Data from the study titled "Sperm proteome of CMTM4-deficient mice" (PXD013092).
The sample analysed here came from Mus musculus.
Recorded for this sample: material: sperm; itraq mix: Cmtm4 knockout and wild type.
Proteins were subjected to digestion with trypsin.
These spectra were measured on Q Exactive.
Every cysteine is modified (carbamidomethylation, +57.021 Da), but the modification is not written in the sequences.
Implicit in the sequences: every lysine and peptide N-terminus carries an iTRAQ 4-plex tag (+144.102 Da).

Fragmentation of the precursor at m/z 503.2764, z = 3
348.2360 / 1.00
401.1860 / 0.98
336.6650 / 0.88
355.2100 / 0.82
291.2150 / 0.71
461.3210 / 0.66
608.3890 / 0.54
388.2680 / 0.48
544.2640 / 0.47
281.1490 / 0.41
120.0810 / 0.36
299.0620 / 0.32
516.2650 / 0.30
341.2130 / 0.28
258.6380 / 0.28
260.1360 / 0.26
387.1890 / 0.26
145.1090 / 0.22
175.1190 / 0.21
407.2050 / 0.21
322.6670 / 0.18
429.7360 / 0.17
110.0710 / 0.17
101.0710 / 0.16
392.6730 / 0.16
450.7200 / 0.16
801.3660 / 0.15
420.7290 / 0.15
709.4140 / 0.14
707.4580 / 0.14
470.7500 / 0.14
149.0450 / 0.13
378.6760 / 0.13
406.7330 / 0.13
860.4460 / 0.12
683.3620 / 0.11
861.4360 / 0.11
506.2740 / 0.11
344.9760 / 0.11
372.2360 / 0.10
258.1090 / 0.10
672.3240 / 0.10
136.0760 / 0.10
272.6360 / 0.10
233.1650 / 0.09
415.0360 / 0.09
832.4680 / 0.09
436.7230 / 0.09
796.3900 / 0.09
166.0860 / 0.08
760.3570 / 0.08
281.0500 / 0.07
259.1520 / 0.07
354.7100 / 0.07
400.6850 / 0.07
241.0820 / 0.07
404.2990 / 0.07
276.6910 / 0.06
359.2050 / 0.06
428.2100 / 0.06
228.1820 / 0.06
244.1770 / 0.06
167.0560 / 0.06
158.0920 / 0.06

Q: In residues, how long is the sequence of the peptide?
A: Peptide length = 10 residues.

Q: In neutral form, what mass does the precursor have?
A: The neutral mass is 1506.807 Da, from (m/z − 1.00728) × 3.

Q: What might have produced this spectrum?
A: {"DFHQEVFLGK": "confident"}

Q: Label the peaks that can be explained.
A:
- y1, 291.2150
- y2, 348.2360
- y3, 461.3210
- y4, 608.3890
- y5, 707.4580
- b1, 260.1360
- b2, 407.2050
- b3, 544.2640
- b3^2, 272.6360
- b4, 672.3240
- b4^2, 336.6650
- b5, 801.3660
- b5^2, 401.1860
- b6^2, 450.7200
- b5-17^2, 392.6730
- a3, 516.2650
- int. QE, 258.1090
- Imm-Q, 101.0710
- Imm-H, 110.0710
- Imm-F, 120.0810
- intact tag, 145.1090